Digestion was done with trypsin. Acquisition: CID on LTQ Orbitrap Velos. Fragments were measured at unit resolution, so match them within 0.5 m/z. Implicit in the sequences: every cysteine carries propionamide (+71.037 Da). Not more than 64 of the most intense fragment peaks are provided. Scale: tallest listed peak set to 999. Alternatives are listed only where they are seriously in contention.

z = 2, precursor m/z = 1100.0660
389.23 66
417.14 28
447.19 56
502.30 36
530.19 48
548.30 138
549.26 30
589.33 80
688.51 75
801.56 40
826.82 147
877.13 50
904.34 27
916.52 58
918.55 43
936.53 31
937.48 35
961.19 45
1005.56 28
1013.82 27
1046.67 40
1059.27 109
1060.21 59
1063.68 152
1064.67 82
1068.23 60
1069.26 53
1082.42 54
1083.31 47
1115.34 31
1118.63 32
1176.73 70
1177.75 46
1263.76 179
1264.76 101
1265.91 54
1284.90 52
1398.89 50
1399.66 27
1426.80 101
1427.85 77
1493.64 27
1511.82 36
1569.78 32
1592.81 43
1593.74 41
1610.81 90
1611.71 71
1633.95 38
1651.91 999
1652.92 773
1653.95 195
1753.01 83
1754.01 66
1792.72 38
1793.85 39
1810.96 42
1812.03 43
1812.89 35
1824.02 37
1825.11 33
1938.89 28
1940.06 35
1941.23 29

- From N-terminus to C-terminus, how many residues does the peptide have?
  Peptide length = 19 residues.

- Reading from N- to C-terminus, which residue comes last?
  That is lysine (K).

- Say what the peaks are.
  389.23 y3 | 502.30 y4 | 589.33 y5 | 688.51 y6 | 801.56 y7 | 916.52 y8 | 1063.68 y9 | 1176.73 y10 | 1263.76 y11 | 1426.80 y12 | 1651.91 y14 | 826.82 y14++ | 1753.01 y15 | 877.13 y15++ | 1824.02 y16 | 1938.89 y17 | 447.19 b4 | 548.30 b5 | 936.53 b8 | 1511.82 b13 | 1610.81 b14 | 1810.96 b16 | 1046.67 y9-NH3 | 1633.95 y14-H2O | 530.19 b5-H2O | 918.55 b8-H2O | 1005.56 b9-H2O | 1118.63 b10-H2O | 1493.64 b13-H2O | 1592.81 b14-H2O | 549.26 b5 isotope | 1064.67 y9 isotope | 1177.75 y10 isotope | 1264.76 y11 isotope | 1427.85 y12 isotope | 1611.71 b14 isotope | 1652.92 y14 isotope | 1754.01 y15 isotope | 1812.03 b16 isotope | 1825.11 y16 isotope | 1940.06 y17 isotope

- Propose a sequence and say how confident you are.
  - M[Oxidation]IDATPQYSIFDIVSILEK	firm, 99%

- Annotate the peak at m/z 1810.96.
  The m/z 1810.96 peak is b16, meaning the first 16 residues (MIDATPQYSIFDIVSI), charge 1+.

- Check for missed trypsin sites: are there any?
  Missed sites: 0.

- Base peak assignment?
  For m/z 1651.91, the assignment is y14: the last 14 residues (PQYSIFDIVSILEK), charge 1+.

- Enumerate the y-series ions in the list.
  y3, y4, y5, y6, y7, y8, y9, y10, y11, y12, y14, y15, y16 and y17.